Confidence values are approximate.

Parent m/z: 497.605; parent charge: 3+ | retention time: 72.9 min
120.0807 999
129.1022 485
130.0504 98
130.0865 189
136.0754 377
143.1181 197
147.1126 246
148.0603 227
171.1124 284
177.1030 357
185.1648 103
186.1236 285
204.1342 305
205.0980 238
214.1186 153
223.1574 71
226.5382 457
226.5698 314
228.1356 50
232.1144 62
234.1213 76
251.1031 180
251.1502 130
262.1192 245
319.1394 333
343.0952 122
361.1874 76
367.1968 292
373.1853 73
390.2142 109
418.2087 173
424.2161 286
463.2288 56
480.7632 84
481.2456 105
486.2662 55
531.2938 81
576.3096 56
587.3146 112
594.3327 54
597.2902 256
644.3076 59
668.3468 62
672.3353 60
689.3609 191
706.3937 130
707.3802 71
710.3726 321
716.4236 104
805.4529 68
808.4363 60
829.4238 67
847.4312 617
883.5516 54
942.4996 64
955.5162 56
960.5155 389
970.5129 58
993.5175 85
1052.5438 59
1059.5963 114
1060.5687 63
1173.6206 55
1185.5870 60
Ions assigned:
147.1126: y1 +K
204.1342: y2 +G
367.1968: y3 +Y
597.2902: y5 +TE
710.3726: y6 +L
847.4312: y7 +H
424.2161: y7²⁺
960.5155: y8 +I
480.7632: y8²⁺
1059.5963: y9 +V
1173.6206: y10 +N
587.3146: y10²⁺
689.3609: y12²⁺ +GF
171.1124: b2 +LG
531.2938: b5 +FNV
129.1022: y1-H2O
130.0865: y1-NH3
186.1236: y2-H2O
829.4238: y7-H2O
942.4996: y8-H2O
143.1181: a2
177.1030: int. GF-CO
205.0980: int. GF
214.1186: int. NV
223.1574: int. IH-CO
234.1213: int. FN-CO
251.1502: int. IH
262.1192: int. FN
319.1394: int. GFN
361.1874: int. FNV
418.2087: int. GFNV
120.0807: immonium F
136.0754: immonium Y
Sequence: LGFNVIHLTEYGK, probability 0.99
Modified residues: none | Calculated mass: 1489.7929 Da | Bonds covered: 11 of 12 | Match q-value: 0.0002 | Protein's organism: Fervidobacterium changbaicum | Measured neutral mass: 1489.793 Da

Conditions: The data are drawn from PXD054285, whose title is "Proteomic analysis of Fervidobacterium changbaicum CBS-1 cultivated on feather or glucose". Sample source (organism): Fervidobacterium changbaicum. The sample: strain: CBS-1; genome: CP026721. Protein cleavage by trypsin. Analysis was carried out on Orbitrap Exploris 480.